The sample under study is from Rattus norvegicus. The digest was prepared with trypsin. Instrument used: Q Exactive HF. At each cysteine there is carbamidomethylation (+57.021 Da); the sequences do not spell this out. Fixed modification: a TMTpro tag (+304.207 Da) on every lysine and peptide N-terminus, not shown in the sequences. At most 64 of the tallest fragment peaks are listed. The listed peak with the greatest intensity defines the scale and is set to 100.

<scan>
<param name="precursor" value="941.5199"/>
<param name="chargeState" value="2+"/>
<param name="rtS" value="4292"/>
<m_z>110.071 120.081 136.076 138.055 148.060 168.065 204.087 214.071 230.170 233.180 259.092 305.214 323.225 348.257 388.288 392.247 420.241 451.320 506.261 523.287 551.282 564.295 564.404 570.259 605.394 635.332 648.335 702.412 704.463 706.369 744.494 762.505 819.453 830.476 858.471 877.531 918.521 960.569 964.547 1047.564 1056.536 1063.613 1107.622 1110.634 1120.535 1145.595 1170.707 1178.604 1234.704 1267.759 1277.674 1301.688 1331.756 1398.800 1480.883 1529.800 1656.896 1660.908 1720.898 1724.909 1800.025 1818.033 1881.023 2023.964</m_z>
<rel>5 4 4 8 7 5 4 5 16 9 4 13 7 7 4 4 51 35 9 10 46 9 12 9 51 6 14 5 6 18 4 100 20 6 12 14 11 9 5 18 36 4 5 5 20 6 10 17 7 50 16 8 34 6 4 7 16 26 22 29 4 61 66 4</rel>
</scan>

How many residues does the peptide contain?
The peptide is 11 residues long.

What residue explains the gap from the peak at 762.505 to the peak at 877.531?
The peaks are 115.026 apart, matching aspartate (D) with residue mass 115.027.

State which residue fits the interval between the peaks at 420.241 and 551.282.
The gap equals 131.041 and corresponds to methionine (M), which has a residue mass of 131.040.

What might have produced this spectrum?
DMPPLM(+15.99)DPTLK
Match confidence: 99%

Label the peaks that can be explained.
305.21,cleaved tag
392.25,a1
420.24,b1
451.32,y1
523.29,a2
551.28,b2
564.40,y2
570.26,internal PPLM(+15.99)D
648.34,b3
744.49,y4-18
762.51,y4
830.48,a5
858.47,b5
877.53,y5
960.57,y6-64
1056.54,b7-64
1120.54,b7
1170.71,y8-64
1234.70,y8
1267.76,y9-64
1331.76,y9
1398.80,y10-64

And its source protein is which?
glutathione transferase (Gstt3, A0A8I6GKZ0), residues 276 to 286.

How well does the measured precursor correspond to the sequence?
We calculate m/z 941.5191, so the error is +0.8 ppm.